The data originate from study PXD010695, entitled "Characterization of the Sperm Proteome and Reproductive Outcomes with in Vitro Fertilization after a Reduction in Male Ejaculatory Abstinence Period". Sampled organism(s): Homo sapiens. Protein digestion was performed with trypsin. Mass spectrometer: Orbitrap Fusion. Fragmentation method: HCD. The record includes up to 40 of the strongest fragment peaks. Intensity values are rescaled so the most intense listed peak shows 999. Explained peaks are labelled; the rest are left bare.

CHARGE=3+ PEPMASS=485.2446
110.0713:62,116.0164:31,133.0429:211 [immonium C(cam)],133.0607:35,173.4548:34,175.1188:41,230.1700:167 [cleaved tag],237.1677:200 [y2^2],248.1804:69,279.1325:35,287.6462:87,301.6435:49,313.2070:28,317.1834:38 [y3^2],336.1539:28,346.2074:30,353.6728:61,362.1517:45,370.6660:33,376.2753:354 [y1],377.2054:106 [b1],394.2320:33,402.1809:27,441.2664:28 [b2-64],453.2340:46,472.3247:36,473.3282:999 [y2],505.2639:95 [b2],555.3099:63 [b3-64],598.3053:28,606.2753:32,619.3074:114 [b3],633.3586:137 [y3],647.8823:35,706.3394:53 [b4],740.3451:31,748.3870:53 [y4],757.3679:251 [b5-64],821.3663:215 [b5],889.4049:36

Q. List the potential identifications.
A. {"(tmt)-M(ox)QNSDC(cam)PK(tmt)": 0.99}

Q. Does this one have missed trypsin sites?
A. Count: 0.

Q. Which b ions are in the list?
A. b1, b2, b3, b4 and b5.

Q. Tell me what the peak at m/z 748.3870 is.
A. Assignment for m/z 748.3870: y4, i.e. the last 4 residues (DCPK), charge 1+.